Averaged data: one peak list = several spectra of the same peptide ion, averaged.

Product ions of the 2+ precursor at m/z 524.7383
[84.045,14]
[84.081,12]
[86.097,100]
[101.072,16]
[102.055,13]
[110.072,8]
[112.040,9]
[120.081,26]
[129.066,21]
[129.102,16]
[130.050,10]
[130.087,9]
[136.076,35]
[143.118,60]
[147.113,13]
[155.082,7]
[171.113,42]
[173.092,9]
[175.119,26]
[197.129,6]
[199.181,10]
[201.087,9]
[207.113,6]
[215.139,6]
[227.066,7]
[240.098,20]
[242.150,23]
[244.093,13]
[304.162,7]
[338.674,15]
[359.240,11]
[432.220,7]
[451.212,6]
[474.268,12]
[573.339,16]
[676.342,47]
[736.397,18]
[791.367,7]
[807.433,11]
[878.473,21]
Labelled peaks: 175.119 [y1 +R] | 304.162 [y2 +E] | 432.220 [y3 +Q] | 676.342 [y5 +PF] | 338.674 [y5(2+)] | 791.367 [y6 +D] | 130.050 [b1 +(+42.01)-S] | 451.212 [y7-H2O(2+)] | 240.098 [b2-H2O] | 102.055 [a1] | 84.045 [imm E-H2O] | 101.072 [imm Q] | 120.081 [imm F]
Match: (+42.01)-SQDPFQER, 99%
Chemical formula: C44H65N13O17 | Monoisotopic mass: 1047.4621 Da | From protein: Ribonuclease R (rnr, P21499) | Residues whose order the peaks leave open: P4-F5

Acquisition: Organism(s): Escherichia coli. These are HCD spectra.